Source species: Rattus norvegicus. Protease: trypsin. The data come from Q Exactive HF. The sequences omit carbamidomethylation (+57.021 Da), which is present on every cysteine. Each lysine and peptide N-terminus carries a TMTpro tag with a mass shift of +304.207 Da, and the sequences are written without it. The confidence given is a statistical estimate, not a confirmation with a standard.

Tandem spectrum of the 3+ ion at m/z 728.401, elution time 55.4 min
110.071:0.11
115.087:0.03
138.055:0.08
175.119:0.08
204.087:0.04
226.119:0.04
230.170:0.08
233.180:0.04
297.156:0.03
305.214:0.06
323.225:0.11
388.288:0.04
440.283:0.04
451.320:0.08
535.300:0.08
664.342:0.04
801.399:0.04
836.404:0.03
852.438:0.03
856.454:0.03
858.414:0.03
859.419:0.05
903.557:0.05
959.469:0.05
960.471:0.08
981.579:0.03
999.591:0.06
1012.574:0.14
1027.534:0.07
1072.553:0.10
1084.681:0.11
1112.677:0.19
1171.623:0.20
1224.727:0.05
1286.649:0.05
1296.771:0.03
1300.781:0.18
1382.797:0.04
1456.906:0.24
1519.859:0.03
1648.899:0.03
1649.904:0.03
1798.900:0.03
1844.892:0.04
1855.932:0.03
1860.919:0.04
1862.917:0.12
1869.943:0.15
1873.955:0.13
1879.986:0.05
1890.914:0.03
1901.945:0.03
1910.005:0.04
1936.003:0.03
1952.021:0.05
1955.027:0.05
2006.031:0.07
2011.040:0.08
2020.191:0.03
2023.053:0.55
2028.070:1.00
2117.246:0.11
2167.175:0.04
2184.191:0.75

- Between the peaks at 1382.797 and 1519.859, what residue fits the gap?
  Spacing 137.062 -> histidine (H), residue mass 137.059.

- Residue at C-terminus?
  R, that is, arginine.

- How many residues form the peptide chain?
  13 amino acid residues.

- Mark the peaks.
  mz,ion
110.071,imm. H
175.119,y1+
305.214,whole tag
535.300,y4+
664.342,y5+
801.399,y6+
858.414,y7+
959.469,y8+
1012.574,b3+
1072.553,y9+
1171.623,y10+
1224.727,b5+
1286.649,y11+
1382.797,b7+
1519.859,b8+
1648.899,b9+
1649.904,b9+ isotope
1910.005,b11+

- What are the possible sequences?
  CKDVLTGHEFNVR (99%)

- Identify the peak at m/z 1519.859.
  m/z 1519.859 is due to b8+, that is, the first 8 residues (CKDVLTGH), charge 1+.